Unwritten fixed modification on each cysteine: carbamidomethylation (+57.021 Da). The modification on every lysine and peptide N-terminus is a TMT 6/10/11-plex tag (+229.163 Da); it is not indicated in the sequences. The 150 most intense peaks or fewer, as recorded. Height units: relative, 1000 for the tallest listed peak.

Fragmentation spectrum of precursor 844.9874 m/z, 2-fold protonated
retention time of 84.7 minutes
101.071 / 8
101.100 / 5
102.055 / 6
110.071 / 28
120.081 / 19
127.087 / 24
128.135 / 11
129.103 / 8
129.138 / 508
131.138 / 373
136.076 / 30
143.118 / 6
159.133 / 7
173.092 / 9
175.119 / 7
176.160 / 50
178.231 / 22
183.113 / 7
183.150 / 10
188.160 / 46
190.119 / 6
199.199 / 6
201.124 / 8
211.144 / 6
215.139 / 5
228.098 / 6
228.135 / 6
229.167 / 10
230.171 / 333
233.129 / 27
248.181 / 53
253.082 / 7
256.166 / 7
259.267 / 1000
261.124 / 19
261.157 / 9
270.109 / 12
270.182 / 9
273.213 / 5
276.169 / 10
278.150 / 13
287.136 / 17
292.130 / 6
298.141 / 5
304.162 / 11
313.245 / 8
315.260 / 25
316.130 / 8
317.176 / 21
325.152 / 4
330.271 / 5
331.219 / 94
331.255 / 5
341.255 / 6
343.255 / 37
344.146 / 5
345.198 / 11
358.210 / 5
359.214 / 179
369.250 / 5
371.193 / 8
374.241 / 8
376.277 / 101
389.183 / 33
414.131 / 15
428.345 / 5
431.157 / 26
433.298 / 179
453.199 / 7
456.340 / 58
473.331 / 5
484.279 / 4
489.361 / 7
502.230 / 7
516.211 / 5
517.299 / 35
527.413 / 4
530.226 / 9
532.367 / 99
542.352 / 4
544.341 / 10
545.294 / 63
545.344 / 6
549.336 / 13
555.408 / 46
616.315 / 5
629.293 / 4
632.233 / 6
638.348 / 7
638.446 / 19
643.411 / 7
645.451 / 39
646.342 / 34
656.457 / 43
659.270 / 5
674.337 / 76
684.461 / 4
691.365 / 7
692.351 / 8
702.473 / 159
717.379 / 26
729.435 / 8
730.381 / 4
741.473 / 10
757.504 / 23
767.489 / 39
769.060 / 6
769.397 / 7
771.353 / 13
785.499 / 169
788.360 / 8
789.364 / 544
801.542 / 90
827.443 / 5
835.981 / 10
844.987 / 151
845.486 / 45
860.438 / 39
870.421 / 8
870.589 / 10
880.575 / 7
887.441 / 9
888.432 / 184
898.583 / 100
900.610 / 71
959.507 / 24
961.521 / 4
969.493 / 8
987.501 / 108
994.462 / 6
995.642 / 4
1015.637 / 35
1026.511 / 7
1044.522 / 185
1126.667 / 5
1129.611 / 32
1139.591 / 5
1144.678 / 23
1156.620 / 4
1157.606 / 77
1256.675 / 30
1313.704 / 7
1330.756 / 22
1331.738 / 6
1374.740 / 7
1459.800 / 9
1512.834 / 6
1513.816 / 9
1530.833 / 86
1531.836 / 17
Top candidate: EWEDVVGLVGK, 99%
Modified residues: only the fixed ones
Formula: C72[13C]8H127N15[15N]2O22
Cleavages seen: 10 of 10
From protein: Probable cytosol aminopeptidase (pepA, O32106)
Position in protein: 251-261
What each peak is:
376.277	y(1) +K
433.298	y(2) +G
532.367	y(3) +V
645.451	y(4) +L
702.473	y(5) +G
801.542	y(6) +V
900.610	y(7) +V
1015.637	y(8) +D
1144.678	y(9) +E
1330.756	y(10) +W
359.214	b(1) +E
545.294	b(2) +W
674.337	b(3) +E
789.364	b(4) +D
888.432	b(5) +V
987.501	b(6) +V
1044.522	b(7) +G
1157.606	b(8) +L
1256.675	b(9) +V
1313.704	b(10) +G
1126.667	y(9)-H2O
771.353	b(4)-H2O
870.421	b(5)-H2O
969.493	b(6)-H2O
1026.511	b(7)-H2O
1139.591	b(8)-H2O
331.219	a(1)
517.299	a(2)
646.342	a(3)
860.438	a(5)
959.507	a(6)
1129.611	a(8)
835.981	precursor-H2O^2+
844.987	precursor^2+
256.166	int(VVG)
270.182	int(VGL)
316.130	int(WE)
344.146	int(EDV)
369.250	int(VVGL)
371.193	int(DVVG)
431.157	int(WED)
530.226	int(WEDV)
102.055	immonium E
230.171	tag ion
128.135	reporter ion
129.138	reporter ion
131.138	reporter ion
845.486	precursor^2+ isotope

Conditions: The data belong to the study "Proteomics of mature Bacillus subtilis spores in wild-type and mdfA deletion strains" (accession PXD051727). The sample under study is from Bacillus subtilis PY79. Recorded for this sample: strain: PY79; material: mature spores; extract: high pH reversed-phase peptide fraction; fraction: 4. The protease here was trypsin. Acquisition was done on Orbitrap Fusion.